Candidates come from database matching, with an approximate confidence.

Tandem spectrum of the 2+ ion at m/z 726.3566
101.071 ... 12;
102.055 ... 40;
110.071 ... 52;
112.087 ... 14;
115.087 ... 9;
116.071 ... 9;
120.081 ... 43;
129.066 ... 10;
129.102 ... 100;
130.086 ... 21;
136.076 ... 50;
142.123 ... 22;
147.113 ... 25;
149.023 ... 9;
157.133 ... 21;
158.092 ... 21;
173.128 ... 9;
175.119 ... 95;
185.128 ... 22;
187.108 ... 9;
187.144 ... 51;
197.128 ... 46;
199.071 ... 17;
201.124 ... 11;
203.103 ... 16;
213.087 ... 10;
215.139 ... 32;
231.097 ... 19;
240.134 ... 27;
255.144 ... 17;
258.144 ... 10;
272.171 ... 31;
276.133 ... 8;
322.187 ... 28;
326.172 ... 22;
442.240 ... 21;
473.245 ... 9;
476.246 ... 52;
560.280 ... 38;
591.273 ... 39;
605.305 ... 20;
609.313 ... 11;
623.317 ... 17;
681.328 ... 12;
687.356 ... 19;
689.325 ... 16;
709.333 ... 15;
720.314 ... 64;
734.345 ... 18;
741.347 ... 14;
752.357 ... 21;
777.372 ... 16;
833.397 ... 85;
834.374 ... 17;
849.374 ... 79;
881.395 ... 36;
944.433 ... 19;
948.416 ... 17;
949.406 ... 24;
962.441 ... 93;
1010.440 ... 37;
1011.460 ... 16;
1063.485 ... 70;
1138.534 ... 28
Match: LAEKEEEFEATR, high
Modified residues: none
Monoisotopic mass: 1450.6940 Da
Explained intensity: 26%
Cleavages seen: 8 of 11
Residues the ladder does not order: L1-A2, E9-T11
Ion assignments: y1 at 175.119; y4 at 476.246; y5 at 623.317; y6 at 752.357; y7 at 881.395; y8 at 1010.440; y9 at 1138.534; b2 at 185.128; y1-NH3 at 158.092; y5-H2O at 605.305; y6-H2O at 734.345; a2 at 157.133; immonium E at 102.055; immonium R-NH3 at 112.087; immonium F at 120.081

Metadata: The sample derives from Schistosoma mansoni. Sample conditions: material: male posterior third (back end); time: adult, 45 days after mouse infection; sex: male. The proteins underwent trypsin digestion.